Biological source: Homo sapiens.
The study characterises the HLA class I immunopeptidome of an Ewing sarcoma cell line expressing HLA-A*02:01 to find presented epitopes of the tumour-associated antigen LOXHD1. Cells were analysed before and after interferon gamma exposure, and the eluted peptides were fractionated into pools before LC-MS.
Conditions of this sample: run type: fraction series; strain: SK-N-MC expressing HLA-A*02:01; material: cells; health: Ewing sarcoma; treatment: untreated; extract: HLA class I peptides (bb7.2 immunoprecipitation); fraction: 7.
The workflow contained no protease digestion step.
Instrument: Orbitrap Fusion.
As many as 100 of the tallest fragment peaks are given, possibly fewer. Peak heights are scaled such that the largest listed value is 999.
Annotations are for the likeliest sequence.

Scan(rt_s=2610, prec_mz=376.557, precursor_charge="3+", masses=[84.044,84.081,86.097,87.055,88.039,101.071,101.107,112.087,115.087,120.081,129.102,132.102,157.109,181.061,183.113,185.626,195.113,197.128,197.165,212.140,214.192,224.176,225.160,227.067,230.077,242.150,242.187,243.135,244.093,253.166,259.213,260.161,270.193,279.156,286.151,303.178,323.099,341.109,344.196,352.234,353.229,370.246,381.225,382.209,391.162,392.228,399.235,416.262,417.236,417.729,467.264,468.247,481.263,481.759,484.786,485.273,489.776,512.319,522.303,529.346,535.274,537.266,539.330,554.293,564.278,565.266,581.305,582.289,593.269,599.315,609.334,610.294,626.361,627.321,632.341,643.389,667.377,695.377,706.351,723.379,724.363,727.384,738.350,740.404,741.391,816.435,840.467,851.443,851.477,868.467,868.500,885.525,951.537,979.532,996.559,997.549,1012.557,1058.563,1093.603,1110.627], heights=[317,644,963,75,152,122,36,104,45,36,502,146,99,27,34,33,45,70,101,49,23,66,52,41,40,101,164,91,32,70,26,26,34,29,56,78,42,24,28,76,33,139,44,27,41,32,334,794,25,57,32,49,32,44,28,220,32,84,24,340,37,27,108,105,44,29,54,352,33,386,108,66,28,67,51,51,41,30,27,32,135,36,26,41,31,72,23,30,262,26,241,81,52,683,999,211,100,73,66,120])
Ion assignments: imm(Q-NH3) = 84.044, imm(K-NH3) = 84.081, imm(L/I) = 86.097, imm(N) = 87.055, imm(D) = 88.039, imm(Q) = 101.071, a1 = 101.107, imm(R-NH3) = 112.087, y1 = 132.102, b3 2+ = 185.626, a2 = 214.192, b2-H2O = 224.176, b2-NH3 = 225.160, internal DN = 230.077, y2-H2O = 242.150, b2 = 242.187, y2-NH3 = 243.135, internal QD = 244.093, y2 = 260.161, internal LR = 270.193, b3-H2O = 352.234, b3 = 370.246, y3-NH3 = 399.235, y3 = 416.262, b4-H2O = 467.264, b4-NH3 = 468.247, b4 = 485.273, b8-H2O 2+ = 489.776, y4-NH3 = 512.319, y4 = 529.346, b5-H2O = 581.305, b5-NH3 = 582.289, b5 = 599.315, y5-NH3 = 626.361, y5 = 643.389, b6-NH3 = 695.377, y6-H2O = 740.404, y6-NH3 = 741.391, b7-NH3 = 851.477, y7-H2O = 868.467, b7 = 868.500, b8-NH3 = 979.532, b8 = 996.559
Call: KLQDNLRQL
Reliability: 0.99
Modified residues: none
Elemental formula: C48H86N16O15
Intensity explained: 70%
Precursor neutral mass: 1126.649 Da
Residues whose order the peaks leave open: K1-L2